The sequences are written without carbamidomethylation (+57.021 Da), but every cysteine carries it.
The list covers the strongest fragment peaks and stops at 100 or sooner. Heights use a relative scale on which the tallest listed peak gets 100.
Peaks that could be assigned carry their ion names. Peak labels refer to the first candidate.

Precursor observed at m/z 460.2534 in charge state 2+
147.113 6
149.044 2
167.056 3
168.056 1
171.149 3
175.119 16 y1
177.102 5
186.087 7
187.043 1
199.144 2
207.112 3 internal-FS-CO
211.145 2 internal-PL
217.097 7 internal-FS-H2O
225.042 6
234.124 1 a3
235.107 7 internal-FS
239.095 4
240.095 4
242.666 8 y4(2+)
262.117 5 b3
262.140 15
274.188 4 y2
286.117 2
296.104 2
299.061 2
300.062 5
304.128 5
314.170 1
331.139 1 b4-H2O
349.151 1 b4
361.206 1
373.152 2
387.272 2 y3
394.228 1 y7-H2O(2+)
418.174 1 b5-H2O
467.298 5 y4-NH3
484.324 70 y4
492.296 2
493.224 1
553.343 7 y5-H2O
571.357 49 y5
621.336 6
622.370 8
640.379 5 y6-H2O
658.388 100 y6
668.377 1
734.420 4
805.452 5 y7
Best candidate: GGFSSPLVR (secure, 99%)
Molecular formula: C41H66N12O12 | Calculated monoisotopic mass: 918.4923 Da | Mass error: -0.1 ppm | Share of listed intensity explained: 75% | Backbone bonds with an ion: 7 of 8 | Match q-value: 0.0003 | Organism: Caenorhabditis elegans | Precursor neutral mass: 918.492 Da | Order not shown by the fragments: none

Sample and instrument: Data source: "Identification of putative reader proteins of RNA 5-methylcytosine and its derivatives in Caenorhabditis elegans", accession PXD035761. The specimen is from Caenorhabditis elegans. RNA pulldown study to find proteins that read 5-methylcytosine (m5C) and its oxidised derivatives (hm5C, hm5Cm, f5C) in C. elegans. Biotinylated RNA baits carrying modified cytosines in single-strand, double-strand and loop contexts were incubated with whole-worm lysates from gravid adults, with beads-only and unmodified-C baits as controls, in biological triplicate. For digestion, trypsin was used. Acquisition instrument: Q Exactive. These are deconvoluted peaks, so an ion of higher charge, the precursor included, can appear at its 1+ m/z.